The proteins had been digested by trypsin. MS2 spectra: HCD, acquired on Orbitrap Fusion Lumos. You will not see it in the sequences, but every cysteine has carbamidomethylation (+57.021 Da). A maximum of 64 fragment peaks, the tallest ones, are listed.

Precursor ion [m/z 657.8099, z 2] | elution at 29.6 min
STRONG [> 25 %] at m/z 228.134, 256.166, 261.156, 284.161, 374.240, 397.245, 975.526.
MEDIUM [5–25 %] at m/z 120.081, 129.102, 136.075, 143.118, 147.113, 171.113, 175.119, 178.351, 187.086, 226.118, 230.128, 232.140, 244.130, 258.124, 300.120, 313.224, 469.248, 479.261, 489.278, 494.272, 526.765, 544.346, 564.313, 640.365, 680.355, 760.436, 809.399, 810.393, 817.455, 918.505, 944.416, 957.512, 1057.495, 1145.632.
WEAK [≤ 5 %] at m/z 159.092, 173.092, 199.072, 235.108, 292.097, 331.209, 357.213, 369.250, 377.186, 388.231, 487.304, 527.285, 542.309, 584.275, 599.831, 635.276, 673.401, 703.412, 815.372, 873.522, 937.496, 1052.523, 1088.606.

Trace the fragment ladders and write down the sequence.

The 2+ precursor at m/z 657.8099 corresponds to a neutral mass of 1313.605 Da.

Stepping through the y ions from the C-terminus, beginning from water plus a proton (19.018):
y1 175.119: +156.101 = R
y2 232.140: +57.021 = G
y3 331.209: +99.069 = V
y4 494.272: +163.063 = Y
y5 680.355: +186.083 = W
y6 809.399: +129.044 = E
y7 937.496: +128.097 = K
y8 1052.523: +115.027 = D
End of the y ladder to MH+: 262.09 = a gap that could be D + F, or M + M

These steps get as far as <gap 262.09>DKEWYVGR, leaving the gaps open.

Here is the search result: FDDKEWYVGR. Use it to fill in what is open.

FD weighs 262.095, for the gap of 262.09.
Total: 1313.604 Da calculated, 1313.605 Da from the precursor.

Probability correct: 99%
Peak identities:
175.12 y1 +R
232.14 y2 +G
331.21 y3 +V
494.27 y4 +Y
680.36 y5 +W
809.40 y6 +E
937.50 y7 +K
469.25 y7 2+
1052.52 y8 +D
526.77 y8 2+
584.28 y9 2+ +D
635.28 b5
235.11 a2
120.08 imm(F)
136.08 imm(Y)
159.09 imm(W)